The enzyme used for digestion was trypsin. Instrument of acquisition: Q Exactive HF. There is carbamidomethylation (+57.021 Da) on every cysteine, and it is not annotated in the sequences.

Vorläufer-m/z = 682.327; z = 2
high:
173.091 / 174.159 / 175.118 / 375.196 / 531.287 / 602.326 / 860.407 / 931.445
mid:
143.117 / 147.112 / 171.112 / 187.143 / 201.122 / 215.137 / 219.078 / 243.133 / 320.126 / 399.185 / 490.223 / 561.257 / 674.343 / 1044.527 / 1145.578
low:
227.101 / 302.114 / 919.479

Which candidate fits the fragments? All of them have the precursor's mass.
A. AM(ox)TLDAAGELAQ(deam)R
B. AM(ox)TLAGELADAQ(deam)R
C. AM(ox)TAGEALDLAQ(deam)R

AM(ox)TLAGELADAQ(deam)R, choice B. How many b and y ions match? 8 for A, 11 for B and 6 for C.

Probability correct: 98%
Explained peaks: 175.12 -> y1, 187.14 -> int. TL-CO, 215.14 -> int. TL, 219.08 -> b2, 243.13 -> int. EL, 302.11 -> b3-H2O, 320.13 -> b3, 375.20 -> y3, 490.22 -> y4, 561.26 -> y5, 674.34 -> y6, 860.41 -> y8, 931.45 -> y9, 1044.53 -> y10, 1145.58 -> y11